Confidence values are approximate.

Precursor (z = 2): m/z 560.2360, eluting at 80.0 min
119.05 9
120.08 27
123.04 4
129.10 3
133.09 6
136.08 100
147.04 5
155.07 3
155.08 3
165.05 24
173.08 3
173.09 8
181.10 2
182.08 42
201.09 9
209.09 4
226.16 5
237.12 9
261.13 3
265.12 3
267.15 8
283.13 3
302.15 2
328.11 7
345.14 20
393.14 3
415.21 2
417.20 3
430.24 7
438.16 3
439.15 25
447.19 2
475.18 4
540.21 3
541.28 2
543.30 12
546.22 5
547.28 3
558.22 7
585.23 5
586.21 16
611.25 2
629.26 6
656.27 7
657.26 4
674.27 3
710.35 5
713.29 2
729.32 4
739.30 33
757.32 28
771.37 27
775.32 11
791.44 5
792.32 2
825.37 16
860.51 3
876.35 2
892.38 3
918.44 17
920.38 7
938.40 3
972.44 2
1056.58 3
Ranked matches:
1. QPDDFATYY (90%)
Monoisotopic mass: 1118.4557 Da
Matched intensity: 56%
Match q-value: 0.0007
Neutral mass: 1118.457 Da
Peaks accounted for: immonium Y = 136.08, y1 = 182.08, b7-18 = 757.32, immonium F = 120.08, b4-17 = 439.15, y2 = 345.14, b5-17 = 586.21, b7 = 775.32, internal TY-28 = 237.12, internal AT = 173.09, internal PDD = 328.11, b8-18 = 920.38, b6-18 = 656.27, internal PDDFA = 546.22, b5-18 = 585.23, internal PDDF = 475.18, b6-17 = 657.26, b2-17 = 209.09, b4-18 = 438.16, b6 = 674.27, b8 = 938.40, internal AT-18 = 155.08, internal TY = 265.12

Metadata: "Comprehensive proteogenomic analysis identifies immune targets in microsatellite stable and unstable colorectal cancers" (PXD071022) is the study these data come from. Sample origin: Homo sapiens. Conditions of this sample: material: primary tumor tissue (sigmoid colon); clinical group: colon adenocarcinoma; extract: HLA class I peptides (W6/32 immunoprecipitation). Digestion protocol: none (no protease). Measurements were performed with Orbitrap Ascend as the instrument.